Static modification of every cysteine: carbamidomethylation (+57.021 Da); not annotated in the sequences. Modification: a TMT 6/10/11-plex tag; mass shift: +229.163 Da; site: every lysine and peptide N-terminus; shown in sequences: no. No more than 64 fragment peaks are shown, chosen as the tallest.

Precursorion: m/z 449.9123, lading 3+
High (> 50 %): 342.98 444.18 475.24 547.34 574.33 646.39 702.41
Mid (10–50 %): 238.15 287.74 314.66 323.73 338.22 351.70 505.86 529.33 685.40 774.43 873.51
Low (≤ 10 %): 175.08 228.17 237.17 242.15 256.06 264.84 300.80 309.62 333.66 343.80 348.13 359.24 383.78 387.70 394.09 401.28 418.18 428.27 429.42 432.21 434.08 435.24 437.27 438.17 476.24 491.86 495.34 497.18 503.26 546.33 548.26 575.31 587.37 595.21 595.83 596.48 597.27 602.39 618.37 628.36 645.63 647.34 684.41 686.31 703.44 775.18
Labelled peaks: y1 +R at 175.08, y2 +Y at 338.22, y3 +H at 475.24, y3++ at 238.15, y4 +V at 574.33, y4++ at 287.74, y5 +Q at 702.41, y5++ at 351.70, y6++ +V at 401.28, y8++ +ST at 495.34, b1 +E at 359.24, b3 +ST at 547.34, b4 +V at 646.39, b4++ at 323.73, b5 +Q at 774.43, b5++ at 387.70, b6 +V at 873.51, b6++ at 437.27, b7++ +H at 505.86, b8++ +Y at 587.37, y5-NH3 at 685.40, b3-H2O at 529.33, b4-H2O at 628.36, b4-H2O++ at 314.66, precursor-H2O+++ at 444.18, y3 M+1 at 476.24, b3 M+1 at 548.26, y4 M+1 at 575.31, b4 M+1 at 647.34, y5-NH3 M+1 at 686.31, y5 M+1 at 703.44
Potential peptides: {"ESTVQVHYR": "99%"}
Modifications: only the fixed ones
Formula: C56[13C]4H95N16[15N]O18
Monoisotopic mass: 1346.7146 Da
Mass error: +0.4 ppm
Explained intensity: 83%
Backbone bonds with an ion: 7 of 8
Protein match: T-cell surface glycoprotein CD3 delta chain (CD3D, P04234)
Protein positions: 83-91
Organism: Homo sapiens
Order taken from the database: S2-T3

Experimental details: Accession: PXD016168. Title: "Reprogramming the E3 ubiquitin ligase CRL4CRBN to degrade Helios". Sample from Homo sapiens. Sample details: run type: fraction series; strain: Jurkat; material: cells; health: T-cell acute lymphoblastic leukemia cell line; time: 4 hours; tmt channels: vehicle (DMSO) x3, ALV1 1 µM, ALV2 1 µM; fraction: 15. The protein sample was treated with trypsin for digestion. These are CID spectra acquired on Orbitrap Fusion Lumos. Fragment m/z values are accurate only to about 0.5.